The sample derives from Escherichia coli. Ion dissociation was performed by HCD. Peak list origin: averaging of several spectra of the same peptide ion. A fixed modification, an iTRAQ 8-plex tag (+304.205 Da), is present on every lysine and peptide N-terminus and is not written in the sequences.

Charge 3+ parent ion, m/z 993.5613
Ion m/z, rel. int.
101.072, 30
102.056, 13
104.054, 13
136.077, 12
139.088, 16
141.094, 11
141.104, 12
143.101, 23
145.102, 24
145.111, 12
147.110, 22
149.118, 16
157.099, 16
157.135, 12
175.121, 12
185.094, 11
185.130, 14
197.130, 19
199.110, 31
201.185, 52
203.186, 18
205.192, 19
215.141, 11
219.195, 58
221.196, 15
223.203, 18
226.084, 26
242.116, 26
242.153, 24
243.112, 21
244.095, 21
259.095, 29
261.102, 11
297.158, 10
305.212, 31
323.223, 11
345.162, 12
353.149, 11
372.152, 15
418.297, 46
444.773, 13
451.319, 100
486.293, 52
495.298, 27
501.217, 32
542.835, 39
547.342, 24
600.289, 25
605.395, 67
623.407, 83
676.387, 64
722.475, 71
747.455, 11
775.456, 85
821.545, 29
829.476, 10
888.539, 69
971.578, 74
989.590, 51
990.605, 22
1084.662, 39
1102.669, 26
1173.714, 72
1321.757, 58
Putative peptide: IEEVLTLALQNEPSGMQVVTAK
Reliability: 99%
Runners-up: -
Mods: only the fixed ones; Calculated mass: 2977.6619 Da; Species: Escherichia coli; Order taken from the database: L9-E12, P13-Q17, T20-A21
Explained peaks: immonium Q at 101.07, immonium E at 102.06, immonium M at 104.05, PS-CO internal at 157.10, LA-CO internal at 157.14, PS internal at 185.09, LA internal at 185.13, LT-H2O internal at 197.13, LT internal at 215.14, NE-H2O internal at 226.08, PSG internal at 242.12, LQ internal at 242.15, QN internal at 243.11, NE internal at 244.10, EE internal at 259.10, cleaved tag at 305.21, QNE internal at 372.15, b1 at 418.30, y1 at 451.32, PSGMQ internal at 501.22, b2 at 547.34, PSGMQV internal at 600.29, y3-H2O at 605.40, y3 at 623.41, b3 at 676.39, y4 at 722.48, a4 at 747.46, b4 at 775.46, y5 at 821.55, b5 at 888.54, b6-H2O at 971.58, b6 at 989.59, b6 isotope at 990.61, b7-H2O at 1084.66, b7 at 1102.67, b8 at 1173.71, y10 at 1321.76